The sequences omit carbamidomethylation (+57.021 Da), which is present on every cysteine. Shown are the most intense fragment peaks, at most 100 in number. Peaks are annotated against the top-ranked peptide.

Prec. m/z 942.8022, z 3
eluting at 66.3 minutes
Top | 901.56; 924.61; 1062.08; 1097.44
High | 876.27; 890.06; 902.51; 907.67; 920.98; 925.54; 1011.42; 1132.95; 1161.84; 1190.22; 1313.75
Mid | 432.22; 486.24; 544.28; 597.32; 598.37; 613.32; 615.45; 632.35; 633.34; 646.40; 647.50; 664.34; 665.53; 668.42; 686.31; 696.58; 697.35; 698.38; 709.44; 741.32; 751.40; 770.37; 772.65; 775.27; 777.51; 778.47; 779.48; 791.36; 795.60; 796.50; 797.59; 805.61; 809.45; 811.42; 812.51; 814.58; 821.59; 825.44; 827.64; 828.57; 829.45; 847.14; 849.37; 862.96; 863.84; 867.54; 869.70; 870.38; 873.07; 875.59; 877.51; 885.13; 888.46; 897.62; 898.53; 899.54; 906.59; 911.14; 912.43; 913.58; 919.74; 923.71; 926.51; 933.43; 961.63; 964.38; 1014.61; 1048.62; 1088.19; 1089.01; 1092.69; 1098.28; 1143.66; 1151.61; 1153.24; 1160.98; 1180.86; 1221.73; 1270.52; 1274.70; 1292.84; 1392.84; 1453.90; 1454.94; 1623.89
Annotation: no assignments
First choice: no peptide assigned

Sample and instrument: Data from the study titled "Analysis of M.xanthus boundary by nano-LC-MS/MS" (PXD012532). The sample originates from Myxococcus xanthus DK 1622. Experimental condition: strain: DK1622; material: colony cells from interaction zone; medium: CTT agar (1.5%); pairing: wild type with wild type (non-boundary); genotype: wild type. Digestion protease: trypsin. Fragmentation was carried out by CID, with LTQ Orbitrap Velos as the instrument. Fragment m/z values are accurate only to about 0.5.